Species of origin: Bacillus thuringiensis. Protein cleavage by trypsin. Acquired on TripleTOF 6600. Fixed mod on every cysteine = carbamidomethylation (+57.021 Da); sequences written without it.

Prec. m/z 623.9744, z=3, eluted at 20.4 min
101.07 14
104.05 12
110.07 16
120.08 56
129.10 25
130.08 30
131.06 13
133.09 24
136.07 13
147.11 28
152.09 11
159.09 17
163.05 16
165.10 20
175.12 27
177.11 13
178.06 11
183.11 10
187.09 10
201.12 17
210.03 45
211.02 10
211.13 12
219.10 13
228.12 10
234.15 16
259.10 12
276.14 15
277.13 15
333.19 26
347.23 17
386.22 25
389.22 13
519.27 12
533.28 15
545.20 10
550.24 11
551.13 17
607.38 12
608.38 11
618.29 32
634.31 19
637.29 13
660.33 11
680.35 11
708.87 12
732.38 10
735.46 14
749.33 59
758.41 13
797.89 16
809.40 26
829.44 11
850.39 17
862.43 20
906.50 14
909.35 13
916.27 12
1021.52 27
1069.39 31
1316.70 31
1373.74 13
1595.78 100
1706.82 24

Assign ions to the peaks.
m/z 147.11: y1
m/z 234.15: y2
m/z 347.23: y3
m/z 607.38: y5
m/z 906.50: y8
m/z 618.29: b6
m/z 749.33: b7
m/z 850.39: b8
m/z 129.10: y1-H2O
m/z 101.07: imm(Q)
m/z 104.05: imm(M)
m/z 120.08: imm(F)
m/z 136.07: imm(Y)

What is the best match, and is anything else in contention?
* KYGPGDMTNGNQFIISK: very high, 99%

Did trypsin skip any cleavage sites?
Yes, 1: after K1.

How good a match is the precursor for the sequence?
Since the calculated m/z is 623.9770, the error works out to -4.1 ppm.

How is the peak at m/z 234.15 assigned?
m/z 234.15 corresponds to y2, i.e. the last 2 residues (SK), charge 1+.

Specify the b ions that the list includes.
b6, b7 and b8.